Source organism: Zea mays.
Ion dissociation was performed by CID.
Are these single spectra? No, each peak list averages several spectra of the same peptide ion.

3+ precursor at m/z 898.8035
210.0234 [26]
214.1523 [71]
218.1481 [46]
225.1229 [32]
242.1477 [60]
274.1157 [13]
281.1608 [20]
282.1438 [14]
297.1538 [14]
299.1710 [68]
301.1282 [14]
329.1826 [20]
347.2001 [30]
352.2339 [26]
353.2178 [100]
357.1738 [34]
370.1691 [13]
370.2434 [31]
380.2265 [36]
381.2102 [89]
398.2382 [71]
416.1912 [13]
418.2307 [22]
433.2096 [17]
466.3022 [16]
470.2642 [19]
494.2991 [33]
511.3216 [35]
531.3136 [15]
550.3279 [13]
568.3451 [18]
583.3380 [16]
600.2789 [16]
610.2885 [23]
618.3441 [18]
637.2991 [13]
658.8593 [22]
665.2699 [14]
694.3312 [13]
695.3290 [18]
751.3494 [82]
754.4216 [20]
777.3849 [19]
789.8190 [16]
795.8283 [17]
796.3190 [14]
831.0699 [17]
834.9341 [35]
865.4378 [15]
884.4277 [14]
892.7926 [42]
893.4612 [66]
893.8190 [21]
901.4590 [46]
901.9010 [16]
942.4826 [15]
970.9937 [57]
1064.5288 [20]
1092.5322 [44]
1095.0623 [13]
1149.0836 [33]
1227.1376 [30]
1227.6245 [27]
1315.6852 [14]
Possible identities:
1. QIGVIGWGSQGPAQAQNLRDSLAEAK: 99%
Modifications: none | Chemical formula: C116H188N36O38 | Intensity explained: 58% | Cleavages seen: 13 of 25 | Order taken from the database: Q1-I2, S9-Q10, G11-Q14, A15-D20, A23-E24, A25-K26
Explained peaks: a2 = 214.1523, y2 = 218.1481, b2-NH3 = 225.1229, b2 = 242.1477, b3-H2O = 281.1608, b3-NH3 = 282.1438, int. PAQ = 297.1538, b3 = 299.1710, int. GWG = 301.1282, y3-H2O = 329.1826, int. SQGP = 370.1691, a4 = 370.2434, b4-H2O = 380.2265, b4-NH3 = 381.2102, b4 = 398.2382, y4 = 418.2307, b5-NH3 = 494.2991, b5 = 511.3216, y5 = 531.3136, b6-H2O = 550.3279, b6 = 568.3451, int. PAQAQN = 610.2885, y6 = 618.3441, b7 = 754.4216, y16++ = 834.9341, prec-H2O+++ = 892.7926, y18++ = 942.4826, y19++ = 970.9937, y21++ = 1092.5322, y22++ = 1149.0836, y24++ = 1227.1376, y11-NH3 = 1227.6245, y12 = 1315.6852